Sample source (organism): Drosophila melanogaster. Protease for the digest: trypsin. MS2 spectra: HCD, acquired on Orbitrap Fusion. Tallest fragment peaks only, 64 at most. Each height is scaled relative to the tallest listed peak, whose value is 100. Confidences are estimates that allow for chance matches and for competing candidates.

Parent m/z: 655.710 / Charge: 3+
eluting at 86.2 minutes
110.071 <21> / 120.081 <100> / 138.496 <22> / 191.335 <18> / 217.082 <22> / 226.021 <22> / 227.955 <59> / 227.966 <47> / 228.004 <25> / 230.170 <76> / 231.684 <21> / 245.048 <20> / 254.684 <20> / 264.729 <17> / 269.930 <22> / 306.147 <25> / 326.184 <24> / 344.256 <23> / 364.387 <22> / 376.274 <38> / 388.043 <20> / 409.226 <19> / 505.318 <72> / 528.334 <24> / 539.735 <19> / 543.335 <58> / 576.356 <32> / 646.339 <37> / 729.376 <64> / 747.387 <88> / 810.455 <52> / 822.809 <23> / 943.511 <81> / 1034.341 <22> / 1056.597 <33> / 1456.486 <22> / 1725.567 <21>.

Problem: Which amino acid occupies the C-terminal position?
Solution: It is lysine (K).

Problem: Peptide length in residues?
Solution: Length: 13 residues.

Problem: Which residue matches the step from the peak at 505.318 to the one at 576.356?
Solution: A gap of 71.038 fits alanine (A), residue mass 71.037.

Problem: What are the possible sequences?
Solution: [TMT6plex]-WTETPVIVSFAEK[TMT6plex] (confidence 0.99)

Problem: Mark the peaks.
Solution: {"120.081": "immonium F", "230.170": "whole tag", "306.147": "int. SFA", "376.274": "y1", "505.318": "y2", "576.356": "y3", "646.339": "b3", "729.376": "b4-H2O", "747.387": "b4", "810.455": "y5", "943.511": "b6", "1056.597": "b7"}